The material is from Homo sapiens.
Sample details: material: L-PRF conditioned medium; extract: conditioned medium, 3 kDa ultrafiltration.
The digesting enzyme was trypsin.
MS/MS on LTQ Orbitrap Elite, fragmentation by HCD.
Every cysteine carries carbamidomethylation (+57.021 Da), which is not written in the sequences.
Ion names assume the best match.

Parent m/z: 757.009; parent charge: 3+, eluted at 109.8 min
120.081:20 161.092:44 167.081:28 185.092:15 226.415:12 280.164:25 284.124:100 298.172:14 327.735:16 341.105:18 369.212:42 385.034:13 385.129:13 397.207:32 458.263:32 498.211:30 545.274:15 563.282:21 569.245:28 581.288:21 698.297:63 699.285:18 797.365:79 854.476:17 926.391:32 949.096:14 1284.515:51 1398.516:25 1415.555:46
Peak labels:
161.092,y2
167.081,internal-PS-H2O
185.092,internal-PS
284.124,internal-PAD
369.212,internal-PSLA
385.129,b3
397.207,internal-PADL
458.263,y5
498.211,b4
569.245,b5
698.297,b6
699.285,b12-H2O²⁺
797.365,b7
854.476,y9
926.391,b8
1284.515,b11
1398.516,b12-NH3
1415.555,b12
Sequence: SHCIAEVENDEMPADLPSLAA - near certain, 99%
Formula: C94H149N25O36S2
Share of listed intensity explained: 79%
Bonds covered: 10 of 20
Protein's organism: Homo sapiens
Observed mass: 2268.005 Da
Peptide ends: one end was not made by the enzyme
Stretches of unproven order: S1-C3, N9-E11, P13-L16, P17-L19